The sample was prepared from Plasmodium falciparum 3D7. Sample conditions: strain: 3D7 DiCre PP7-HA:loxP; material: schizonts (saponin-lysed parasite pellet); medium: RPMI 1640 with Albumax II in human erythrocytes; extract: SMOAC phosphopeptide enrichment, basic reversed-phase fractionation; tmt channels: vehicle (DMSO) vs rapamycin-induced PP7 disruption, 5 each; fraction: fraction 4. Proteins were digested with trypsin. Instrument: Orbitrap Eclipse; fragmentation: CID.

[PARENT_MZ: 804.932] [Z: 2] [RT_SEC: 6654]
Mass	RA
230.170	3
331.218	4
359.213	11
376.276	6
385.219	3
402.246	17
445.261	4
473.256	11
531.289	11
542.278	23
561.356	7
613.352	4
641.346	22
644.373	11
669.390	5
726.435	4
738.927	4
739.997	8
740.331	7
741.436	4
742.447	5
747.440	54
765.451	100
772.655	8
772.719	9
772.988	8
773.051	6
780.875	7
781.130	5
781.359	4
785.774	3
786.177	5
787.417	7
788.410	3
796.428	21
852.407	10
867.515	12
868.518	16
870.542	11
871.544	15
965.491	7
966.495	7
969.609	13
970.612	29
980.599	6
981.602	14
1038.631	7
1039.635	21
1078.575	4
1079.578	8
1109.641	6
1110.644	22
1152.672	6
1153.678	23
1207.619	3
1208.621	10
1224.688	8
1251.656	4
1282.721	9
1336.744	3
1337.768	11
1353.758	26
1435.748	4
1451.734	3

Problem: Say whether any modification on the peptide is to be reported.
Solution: Yes, the peptide carries a TMT 6/10/11-plex tag on the N-terminus and phosphorylation on S3.

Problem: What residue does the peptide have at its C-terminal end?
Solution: R, that is, arginine.

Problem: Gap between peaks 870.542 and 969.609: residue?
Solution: Measured gap 99.067 versus residue mass 99.068: a match to valine (V).

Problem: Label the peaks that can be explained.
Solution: 402.246 y3 +NLR, 531.289 y4 +E, 644.373 y5 +L, 870.542 y7 +IL, 969.609 y8 +V, 359.213 b1 +[+229.1629]-E, 473.256 b2 +N, 852.407 b5 +S[+79.9663]VI, 965.491 b6 +L, 1078.575 b7 +L, 1207.619 b8 +E, 385.219 y3-NH3, 1038.631 y9-H3PO4, 1152.672 y10-H3PO4, 542.278 b3-H3PO4, 641.346 b4-H3PO4, 867.515 b6-H3PO4, 980.599 b7-H3PO4, 1109.641 b8-H3PO4, 331.218 a1, 445.261 a2, 230.170 intact tag, 966.495 b6 isotope

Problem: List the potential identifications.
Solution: [+229.1629]-ENS[+79.9663]VILLENLR
Estimated confidence: confident, 99%

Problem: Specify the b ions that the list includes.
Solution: b1, b2, b5, b6, b7 and b8.